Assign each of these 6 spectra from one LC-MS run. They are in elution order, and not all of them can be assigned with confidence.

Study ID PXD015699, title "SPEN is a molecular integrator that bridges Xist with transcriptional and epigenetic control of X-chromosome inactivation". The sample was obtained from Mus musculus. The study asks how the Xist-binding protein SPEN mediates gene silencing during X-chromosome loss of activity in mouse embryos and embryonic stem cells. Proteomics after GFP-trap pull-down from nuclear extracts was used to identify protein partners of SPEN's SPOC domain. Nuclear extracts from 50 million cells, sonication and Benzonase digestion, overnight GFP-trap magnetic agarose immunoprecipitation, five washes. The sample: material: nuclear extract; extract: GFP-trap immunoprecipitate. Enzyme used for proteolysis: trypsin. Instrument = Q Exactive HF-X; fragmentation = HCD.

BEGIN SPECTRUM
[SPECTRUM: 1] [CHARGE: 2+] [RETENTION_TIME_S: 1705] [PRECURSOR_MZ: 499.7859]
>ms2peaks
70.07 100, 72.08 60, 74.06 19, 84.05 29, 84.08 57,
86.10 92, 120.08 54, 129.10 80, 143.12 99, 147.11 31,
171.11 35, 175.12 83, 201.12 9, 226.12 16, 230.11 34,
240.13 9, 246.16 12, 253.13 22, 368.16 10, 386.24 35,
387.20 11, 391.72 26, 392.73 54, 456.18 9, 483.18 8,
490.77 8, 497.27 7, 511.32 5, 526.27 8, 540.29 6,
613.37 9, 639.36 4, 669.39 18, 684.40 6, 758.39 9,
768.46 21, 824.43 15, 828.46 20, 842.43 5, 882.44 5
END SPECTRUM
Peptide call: GIGSAVQPAAK 99%
Peak assignments:
* 147.11 = y1 +K
* 386.24 = y4 +PAA
* 613.37 = y6 +VQ
* 684.40 = y7 +A
* 828.46 = y9 +GS
* 171.11 = b2 +GI
* 129.10 = y1-H2O
* 201.12 = y2-NH3
* 497.27 = y5-NH3
* 143.12 = a2
* 226.12 = int QP
* 240.13 = int PAA
* 70.07 = imm(P)
* 72.08 = imm(V)
* 84.05 = imm(Q-NH3)
* 84.08 = imm(K-NH3)
* 86.10 = imm(L/I)

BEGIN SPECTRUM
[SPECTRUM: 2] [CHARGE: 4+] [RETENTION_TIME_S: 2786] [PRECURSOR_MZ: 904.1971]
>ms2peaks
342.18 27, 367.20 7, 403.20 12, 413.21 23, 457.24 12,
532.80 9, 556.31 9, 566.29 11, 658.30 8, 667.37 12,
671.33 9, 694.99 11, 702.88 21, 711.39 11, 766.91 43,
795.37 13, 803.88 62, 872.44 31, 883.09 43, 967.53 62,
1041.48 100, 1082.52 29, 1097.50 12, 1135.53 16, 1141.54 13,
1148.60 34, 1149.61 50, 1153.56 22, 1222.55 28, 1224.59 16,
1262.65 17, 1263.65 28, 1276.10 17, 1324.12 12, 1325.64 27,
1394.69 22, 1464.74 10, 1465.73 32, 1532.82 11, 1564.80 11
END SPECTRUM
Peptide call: ALREKGPSQPPTAAQPSGPVNMEETRPEGGYFSK 60%
Peak assignments:
* 1041.48 = y19++
* 1324.12 = y25++
* 883.09 = y25+++
* 967.53 = b9
* 532.80 = b10++ +P
* 667.37 = b13++ +PTA
* 702.88 = b14++ +A
* 1532.82 = b15 +Q
* 766.91 = b15++
* 367.20 = int PPTA
* 566.29 = int PPTAAQ

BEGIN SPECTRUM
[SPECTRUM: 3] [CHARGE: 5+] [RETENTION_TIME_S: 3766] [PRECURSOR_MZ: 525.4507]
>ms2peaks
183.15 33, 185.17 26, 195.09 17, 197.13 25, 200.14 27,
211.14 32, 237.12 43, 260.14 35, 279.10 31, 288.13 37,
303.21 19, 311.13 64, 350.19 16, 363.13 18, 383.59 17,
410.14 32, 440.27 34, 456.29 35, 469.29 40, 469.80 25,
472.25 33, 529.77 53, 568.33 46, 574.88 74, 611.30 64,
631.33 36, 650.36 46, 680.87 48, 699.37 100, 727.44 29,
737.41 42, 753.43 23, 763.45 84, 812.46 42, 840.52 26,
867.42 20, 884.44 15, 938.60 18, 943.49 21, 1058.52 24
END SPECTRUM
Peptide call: QLKEQQEMQQMYDMIMQHKR 90%
Peak assignments:
* 303.21 = y2 +KR
* 440.27 = y3 +H
* 568.33 = y4 +Q
* 699.37 = y5 +M
* 350.19 = y5++
* 812.46 = y6 +I
* 943.49 = y7 +M
* 472.25 = y7++
* 1058.52 = y8 +D
* 529.77 = y8++
* 611.30 = y9++ +Y
* 884.44 = b7
* 867.42 = b7-NH3
* 410.14 = int MYD

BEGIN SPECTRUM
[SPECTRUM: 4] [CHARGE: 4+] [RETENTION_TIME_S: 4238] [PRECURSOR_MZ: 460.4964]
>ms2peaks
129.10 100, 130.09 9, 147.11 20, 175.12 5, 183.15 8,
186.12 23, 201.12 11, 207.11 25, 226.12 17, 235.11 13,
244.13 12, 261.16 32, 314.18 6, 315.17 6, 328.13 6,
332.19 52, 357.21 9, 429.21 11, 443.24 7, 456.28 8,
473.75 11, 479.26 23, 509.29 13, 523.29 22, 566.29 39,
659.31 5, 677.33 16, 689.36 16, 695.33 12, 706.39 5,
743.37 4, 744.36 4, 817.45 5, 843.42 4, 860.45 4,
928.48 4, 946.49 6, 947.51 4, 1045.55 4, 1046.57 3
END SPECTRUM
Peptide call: GKQDFLKEVVESFANK 99%
Peak assignments:
* 147.11 = y1 +K
* 261.16 = y2 +N
* 332.19 = y3 +A
* 479.26 = y4 +F
* 566.29 = y5 +S
* 695.33 = y6 +E
* 186.12 = b2 +GK
* 314.18 = b3 +Q
* 429.21 = b4 +D
* 689.36 = b6 +FL
* 817.45 = b7 +K
* 946.49 = b8 +E
* 473.75 = b8++
* 523.29 = b9++ +V
* 129.10 = y1-H2O
* 130.09 = y1-NH3
* 244.13 = y2-NH3
* 315.17 = y3-NH3
* 677.33 = y6-H2O
* 928.48 = b8-H2O
* 207.11 = int SF-CO
* 235.11 = int SF
* 357.21 = int KEV
* 456.28 = int KEVV

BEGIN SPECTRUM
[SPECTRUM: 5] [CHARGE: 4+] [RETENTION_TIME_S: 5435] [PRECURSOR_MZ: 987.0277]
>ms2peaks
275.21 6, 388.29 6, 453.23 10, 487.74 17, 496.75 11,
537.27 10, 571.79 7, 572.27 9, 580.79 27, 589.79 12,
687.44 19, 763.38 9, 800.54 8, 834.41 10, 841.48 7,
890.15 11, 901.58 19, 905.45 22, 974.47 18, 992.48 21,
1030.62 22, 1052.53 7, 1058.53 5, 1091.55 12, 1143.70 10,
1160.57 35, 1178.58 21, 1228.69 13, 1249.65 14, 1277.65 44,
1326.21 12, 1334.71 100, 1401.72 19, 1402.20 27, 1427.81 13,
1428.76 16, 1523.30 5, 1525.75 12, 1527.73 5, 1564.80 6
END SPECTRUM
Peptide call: ALRTDYNASVSVPDSSGPERILSISADIETIGEILKK 90%
Peak assignments:
* 275.21 = y2 +KK
* 388.29 = y3 +L
* 687.44 = y6 +GEI
* 800.54 = y7 +I
* 901.58 = y8 +T
* 1030.62 = y9 +E
* 1143.70 = y10 +I
* 1228.69 = y23++
* 1334.71 = y25++ +PD
* 890.15 = y25+++
* 834.41 = b7
* 905.45 = b8 +A
* 453.23 = b8++
* 992.48 = b9 +S
* 496.75 = b9++
* 1091.55 = b10 +V
* 1178.58 = b11 +S
* 589.79 = b11++
* 1277.65 = b12 +V
* 1401.72 = b27++
* 1326.21 = y25-NH3++
* 974.47 = b9-H2O
* 487.74 = b9-H2O++
* 537.27 = b10-H2O++
* 1160.57 = b11-H2O
* 580.79 = b11-H2O++
* 1249.65 = a12

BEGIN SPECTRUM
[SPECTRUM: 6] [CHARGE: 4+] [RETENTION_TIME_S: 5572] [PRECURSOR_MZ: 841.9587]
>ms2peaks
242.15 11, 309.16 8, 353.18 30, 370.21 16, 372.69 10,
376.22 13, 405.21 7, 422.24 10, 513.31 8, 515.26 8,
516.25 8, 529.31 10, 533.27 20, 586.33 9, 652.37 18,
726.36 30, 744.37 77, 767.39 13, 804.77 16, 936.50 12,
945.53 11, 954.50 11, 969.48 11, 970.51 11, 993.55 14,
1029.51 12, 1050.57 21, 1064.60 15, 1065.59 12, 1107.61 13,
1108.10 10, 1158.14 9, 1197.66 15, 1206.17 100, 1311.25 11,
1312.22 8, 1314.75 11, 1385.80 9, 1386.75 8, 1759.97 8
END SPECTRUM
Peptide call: QLQYPNPLPTLSGAELEKAHLALIDYLTQK 90%
Peak assignments:
* 376.22 = y3 +TQK
* 652.37 = y5 +YL
* 767.39 = y6 +D
* 1064.60 = y9 +ALI
* 1314.75 = y11 +HL
* 1385.80 = y12 +A
* 1050.57 = y19++
* 1206.17 = y22++ +PTL
* 1311.25 = y24++ +PL
* 242.15 = b2 +QL
* 370.21 = b3 +Q
* 533.27 = b4 +Y
* 744.37 = b6 +PN
* 954.50 = b8 +PL
* 1197.66 = y22-NH3++
* 353.18 = b3-NH3
* 515.26 = b4-H2O
* 516.25 = b4-NH3
* 726.36 = b6-H2O
* 936.50 = b8-H2O
* 309.16 = int PNP
* 405.21 = int LQY
* 422.24 = int PNPL